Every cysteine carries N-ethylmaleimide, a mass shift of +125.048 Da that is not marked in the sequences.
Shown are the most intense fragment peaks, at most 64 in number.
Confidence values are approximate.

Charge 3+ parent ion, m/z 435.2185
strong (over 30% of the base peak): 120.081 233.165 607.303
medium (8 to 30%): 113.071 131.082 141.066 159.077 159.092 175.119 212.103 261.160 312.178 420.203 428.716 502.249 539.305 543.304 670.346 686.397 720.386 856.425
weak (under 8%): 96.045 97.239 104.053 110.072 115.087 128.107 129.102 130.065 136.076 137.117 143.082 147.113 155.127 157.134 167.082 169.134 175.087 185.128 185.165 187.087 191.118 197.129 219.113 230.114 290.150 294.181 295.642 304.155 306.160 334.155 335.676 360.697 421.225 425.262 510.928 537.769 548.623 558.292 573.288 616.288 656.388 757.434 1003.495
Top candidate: GTAAFWMNLHR
Posterior probability: 99%
Modifications: none
Chemical formula: C59H86N18O14S
Calculated mass: 1302.6292 Da
Mass error: +3.5 ppm
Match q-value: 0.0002
Source protein: procollagen-proline 4-dioxygenase (PH4alphaEFB, Q9VA69)
Protein positions: 491-501
Residues the ladder does not order: G1-T2
Ions assigned:
175.119 → y1
312.178 → y2
425.262 → y3
539.305 → y4
670.346 → y5
335.676 → y5++
856.425 → y6
428.716 → y6++
1003.495 → y7
502.249 → y7++
537.769 → y8++
573.288 → y9++
159.077 → b2
230.114 → b3
420.203 → y6-NH3++
141.066 → b2-H2O
212.103 → b3-H2O
616.288 → b6-H2O
131.082 → a2
115.087 → int(AA-CO)
143.082 → int(AA)
191.118 → int(AF-CO)
219.113 → int(AF)
290.150 → int(AAF)
306.160 → int(FW-CO)
334.155 → int(FW)
104.053 → immonium M
110.072 → immonium H
120.081 → immonium F
159.092 → immonium W

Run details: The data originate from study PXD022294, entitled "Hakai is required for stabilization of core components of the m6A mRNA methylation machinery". Sample origin: Drosophila melanogaster. Sample details: strain: S2R+; material: cells; silac mix: Hakai knockdown (heavy) vs lacZ control knockdown (light), forward. Proteins were proteolysed with trypsin. The measurements used Q Exactive Plus as the mass spectrometer and HCD for fragmentation.